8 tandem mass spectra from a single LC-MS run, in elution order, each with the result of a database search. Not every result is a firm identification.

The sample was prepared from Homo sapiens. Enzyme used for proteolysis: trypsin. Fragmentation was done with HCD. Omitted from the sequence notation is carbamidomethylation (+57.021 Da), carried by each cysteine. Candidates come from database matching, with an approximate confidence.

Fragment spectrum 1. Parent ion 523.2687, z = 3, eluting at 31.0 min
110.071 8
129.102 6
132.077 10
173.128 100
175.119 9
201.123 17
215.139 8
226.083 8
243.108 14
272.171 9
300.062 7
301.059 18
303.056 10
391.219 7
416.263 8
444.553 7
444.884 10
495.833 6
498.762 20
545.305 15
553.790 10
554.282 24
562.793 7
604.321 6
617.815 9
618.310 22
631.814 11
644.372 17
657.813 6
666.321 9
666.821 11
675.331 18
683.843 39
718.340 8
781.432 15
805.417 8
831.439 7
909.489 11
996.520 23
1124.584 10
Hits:
1. SINQQSGAHVELQR as its M+1 isotope - 90%
Modified residues: none
Stretches of unproven order: S1-I2, N3-Q4, G7-A8, L12-Q13
Peak annotations: Imm-H = 110.071, a2 = 173.128, y1 = 175.119, b2 = 201.123, int. NQ = 243.108, y6²⁺ = 391.219, y3 = 416.263, y9²⁺ = 498.762, y4 = 545.305, y10-H2O²⁺ = 553.790, y10-NH3²⁺ = 554.282, y10²⁺ = 562.793, y11-H2O²⁺ = 617.815, y11-NH3²⁺ = 618.310, y5 = 644.372, y12-NH3²⁺ = 675.331, y12²⁺ = 683.843, y6 = 781.432, y8 = 909.489, y9 = 996.520, y10 = 1124.584

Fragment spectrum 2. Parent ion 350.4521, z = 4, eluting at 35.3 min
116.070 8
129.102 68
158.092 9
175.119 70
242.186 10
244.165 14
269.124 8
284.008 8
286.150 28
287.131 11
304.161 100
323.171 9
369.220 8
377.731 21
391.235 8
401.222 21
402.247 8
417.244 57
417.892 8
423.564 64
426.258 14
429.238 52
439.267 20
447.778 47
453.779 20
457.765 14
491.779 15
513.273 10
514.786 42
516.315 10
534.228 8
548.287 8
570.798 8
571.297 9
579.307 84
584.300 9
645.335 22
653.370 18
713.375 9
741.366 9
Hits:
1. LKENLRPMIER - 99%
Modified residues: none
Stretches of unproven order: none
Peak annotations: y1-NH3 = 158.092, y1 = 175.119, b2 = 242.186, y2-H2O = 286.150, y2-NH3 = 287.131, y2 = 304.161, y5²⁺ = 323.171, b6-NH3²⁺ = 369.220, b6²⁺ = 377.731, y6²⁺ = 401.222, y3 = 417.244, b7²⁺ = 426.258, y10³⁺ = 429.238, y7²⁺ = 457.765, b8²⁺ = 491.779, y8²⁺ = 514.786, y4 = 548.287, y9-NH3²⁺ = 570.798, y9-NH3²⁺ M+1 = 571.297, y9²⁺ = 579.307, y5 = 645.335

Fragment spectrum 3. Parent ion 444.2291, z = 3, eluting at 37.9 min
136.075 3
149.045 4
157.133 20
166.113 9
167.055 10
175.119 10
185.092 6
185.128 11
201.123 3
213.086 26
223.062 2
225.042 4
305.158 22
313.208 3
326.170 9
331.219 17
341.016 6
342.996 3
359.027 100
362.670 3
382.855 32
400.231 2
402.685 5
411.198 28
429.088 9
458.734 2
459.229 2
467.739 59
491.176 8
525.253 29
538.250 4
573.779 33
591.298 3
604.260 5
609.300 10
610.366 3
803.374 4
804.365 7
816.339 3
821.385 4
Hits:
1. IAPDLPDYDRR - 99%
Modified residues: none
Stretches of unproven order: I1-A2, Y8-D9
Peak annotations: Imm-Y = 136.075, a2 = 157.133, y2²⁺ = 166.113, y1 = 175.119, int. PD-CO = 185.092, b2 = 185.128, int. PD = 213.086, y4²⁺ = 305.158, y2-H2O = 313.208, int. PDL = 326.170, y2 = 331.219, y5²⁺ = 362.670, y9³⁺ = 382.855, y6-NH3²⁺ = 402.685, y6²⁺ = 411.198, y7-H2O²⁺ = 458.734, y7-NH3²⁺ = 459.229, y7²⁺ = 467.739, int. PDYD = 491.176, y8²⁺ = 525.253, int. PDLPD = 538.250, y9²⁺ = 573.779, y4-H2O = 591.298, y6-H2O = 803.374, y6-NH3 = 804.365, y6 = 821.385

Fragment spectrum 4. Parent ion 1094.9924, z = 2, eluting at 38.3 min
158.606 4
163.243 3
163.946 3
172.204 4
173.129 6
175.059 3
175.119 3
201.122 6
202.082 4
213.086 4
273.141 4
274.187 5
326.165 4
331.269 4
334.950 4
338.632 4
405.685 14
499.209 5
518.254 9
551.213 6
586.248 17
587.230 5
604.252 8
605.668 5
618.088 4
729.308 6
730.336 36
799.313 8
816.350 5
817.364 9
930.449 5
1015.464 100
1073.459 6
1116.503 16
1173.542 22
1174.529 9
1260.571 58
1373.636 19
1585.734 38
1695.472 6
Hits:
1. SLSN(+0.98)SNPDISGTPTSPDDEVR - 65%
2. SLSNSN(+0.98)PDISGTPTSPDDEVR - 35%
Peak annotations (best match): a2 = 173.129, y1 = 175.119, b2 = 201.122, int. SN = 202.082, int. PD = 213.086, y2 = 274.187, y4 = 518.254, b6-H2O = 586.248, b6-NH3 = 587.230, b6 = 604.252, y6 = 730.336, b8-NH3 = 799.313, b8 = 816.350, y7 = 817.364, y9 = 1015.464, b11 = 1073.459, y10 = 1116.503, y11 = 1173.542, b12 = 1174.529, y12 = 1260.571, y13 = 1373.636, y15 = 1585.734

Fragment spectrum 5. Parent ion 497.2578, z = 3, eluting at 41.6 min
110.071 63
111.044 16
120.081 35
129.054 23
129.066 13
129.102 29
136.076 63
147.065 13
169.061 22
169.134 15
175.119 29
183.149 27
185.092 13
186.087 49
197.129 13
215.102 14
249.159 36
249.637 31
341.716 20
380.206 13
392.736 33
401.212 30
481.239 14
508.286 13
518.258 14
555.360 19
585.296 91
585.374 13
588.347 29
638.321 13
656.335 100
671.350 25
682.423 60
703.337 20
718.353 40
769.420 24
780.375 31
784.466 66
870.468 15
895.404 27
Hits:
1. GQLGTYTIASPPER - 99%
Modified residues: none
Stretches of unproven order: G1-Q2, L3-Y6, P12-E13
Peak annotations: Imm-Y = 136.076, b2-NH3 = 169.061, y1 = 175.119, int. SP = 185.092, b2 = 186.087, y4²⁺ = 249.637, y3 = 401.212, y4-NH3 = 481.239, y5 = 585.296, y6-H2O = 638.321, y6 = 656.335, b7-H2O = 703.337, y7 = 769.420, y8 = 870.468

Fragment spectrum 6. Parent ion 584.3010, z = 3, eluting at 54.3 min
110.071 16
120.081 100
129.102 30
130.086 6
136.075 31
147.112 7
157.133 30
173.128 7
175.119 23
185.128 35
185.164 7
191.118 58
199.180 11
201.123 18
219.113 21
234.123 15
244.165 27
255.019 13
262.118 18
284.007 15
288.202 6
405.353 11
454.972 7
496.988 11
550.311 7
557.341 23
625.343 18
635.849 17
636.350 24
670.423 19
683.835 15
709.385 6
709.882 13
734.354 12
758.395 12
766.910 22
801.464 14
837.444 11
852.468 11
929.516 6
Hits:
1. AFN(+0.98)FGNGLQMLGQKPK - 65%
2. AFNFGN(+0.98)GLQMLGQKPK - 35%
Peak annotations (best match): Imm-F = 120.081, y1-H2O = 129.102, y1-NH3 = 130.086, y1 = 147.112, a2 = 191.118, b2 = 219.113, y2 = 244.165, y10²⁺ = 550.311, y5 = 557.341, y12²⁺ = 635.849, y12²⁺ M+1 = 636.350, y6 = 670.423, y13²⁺ = 709.385, y7 = 801.464, y8 = 929.516

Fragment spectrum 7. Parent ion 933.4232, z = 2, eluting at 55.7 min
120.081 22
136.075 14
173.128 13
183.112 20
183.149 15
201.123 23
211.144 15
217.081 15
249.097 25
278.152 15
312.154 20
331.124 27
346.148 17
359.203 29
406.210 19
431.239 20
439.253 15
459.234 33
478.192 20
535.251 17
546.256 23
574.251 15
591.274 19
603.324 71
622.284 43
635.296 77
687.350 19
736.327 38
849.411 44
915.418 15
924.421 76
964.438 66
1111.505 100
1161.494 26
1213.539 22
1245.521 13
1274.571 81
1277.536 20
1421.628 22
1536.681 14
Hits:
1. ISENFYFDLNSEQMK as its M+1 isotope - 90%
Modified residues: none
Stretches of unproven order: I1-S2, E3-N4, M14-K15
Peak annotations: Imm-F = 120.081, Imm-Y = 136.075, a2 = 173.128, b2-H2O = 183.112, b2 = 201.123, int. SE = 217.081, y2 = 278.152, b3-H2O = 312.154, int. SEN = 331.124, y3 = 406.210, int. SENF = 478.192, y4 = 535.251, b5-NH3 = 574.251, b5 = 591.274, y5 = 622.284, y6 = 736.327, y7 = 849.411, y8 = 964.438, y9 = 1111.505, y10 = 1274.571, y11 = 1421.628

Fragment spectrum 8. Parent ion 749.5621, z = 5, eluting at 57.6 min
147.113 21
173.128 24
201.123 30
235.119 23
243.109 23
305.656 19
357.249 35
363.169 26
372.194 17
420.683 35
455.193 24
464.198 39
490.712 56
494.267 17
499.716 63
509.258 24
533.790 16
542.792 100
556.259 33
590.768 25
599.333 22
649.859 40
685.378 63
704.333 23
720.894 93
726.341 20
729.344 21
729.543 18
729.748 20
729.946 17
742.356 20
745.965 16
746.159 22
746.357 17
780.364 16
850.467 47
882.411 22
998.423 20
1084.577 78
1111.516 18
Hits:
1. (+42.01)-SQHTDDSALCMSLSGLNQVGCAATLPHSSAFTPLK - 90%
Modified residues: acetylation on the N-terminus
Stretches of unproven order: S1-C21, S28-T32, P33-L34
Peak annotations: y1 = 147.113, int. SL-CO = 173.128, int. SL = 201.123, int. PH = 235.119, int. NQ = 243.109, y3 = 357.249, y9²⁺ = 494.267, y10-H2O²⁺ = 533.790, y10²⁺ = 542.792, y11²⁺ = 599.333, y12²⁺ = 649.859, y13²⁺ = 685.378, y14²⁺ = 720.894, y8 = 850.467, y10 = 1084.577